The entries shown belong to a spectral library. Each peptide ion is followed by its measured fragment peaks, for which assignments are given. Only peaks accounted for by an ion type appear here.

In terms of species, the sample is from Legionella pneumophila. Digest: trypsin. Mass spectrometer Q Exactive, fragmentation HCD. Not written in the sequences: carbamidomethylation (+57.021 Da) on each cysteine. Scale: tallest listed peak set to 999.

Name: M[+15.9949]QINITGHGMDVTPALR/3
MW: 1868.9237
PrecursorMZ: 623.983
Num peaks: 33
101.071 177 immonium Q
110.072 556 immonium H
173.128 631 internal-VT-CO
175.119 336 y(1)
183.113 162 internal-VT-H2O
197.128 129 internal-IT-H2O
200.139 217 internal-IN-CO
201.123 568 internal-VT
212.103 277 b(2)-CH4SO
215.139 290 internal-IT
228.134 345 internal-IN
259.075 189 b(2)-NH3
270.145 307 internal-TPA
276.101 618 b(2)
282.181 153 internal-PAL
325.187 153 b(3)-CH4SO
389.185 328 b(3)
456.293 572 y(4)
548.782 353 y(10)++
557.341 385 y(5)
577.295 139 y(11)++
602.649 179 precursor-CH4SO+++
627.817 396 y(12)++
656.409 430 y(6)
684.359 167 y(13)++
741.380 753 y(14)++
771.435 390 y(7)
797.922 553 y(15)++
853.440 219 y(16)-NH3++
902.476 245 y(8)
959.498 999 y(9)
1153.578 178 y(11)
1254.625 170 y(12)
How sure: confident, 99%

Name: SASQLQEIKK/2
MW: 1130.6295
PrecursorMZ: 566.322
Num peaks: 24
101.071 200 immonium Q
129.102 940 y(1)-H2O
130.086 324 y(1)-NH3
131.082 999 a(2)
147.113 642 y(1)
159.076 848 b(2)
216.098 579 internal-SQ
228.098 106 b(3)-H2O
246.108 115 b(3)
275.208 359 y(2)
356.156 129 b(4)-H2O
371.192 150 internal-LQE
388.292 198 y(3)
487.287 664 y(8)++
517.334 170 y(4)
522.806 104 y(9)++
557.318 157 precursor-H2O++
557.808 106 precursor-NH3++
628.364 99 y(5)-NH3
645.393 362 y(5)
758.477 692 y(6)
869.509 132 y(7)-NH3
886.535 164 y(7)
973.568 592 y(8)
How sure: confident, 99%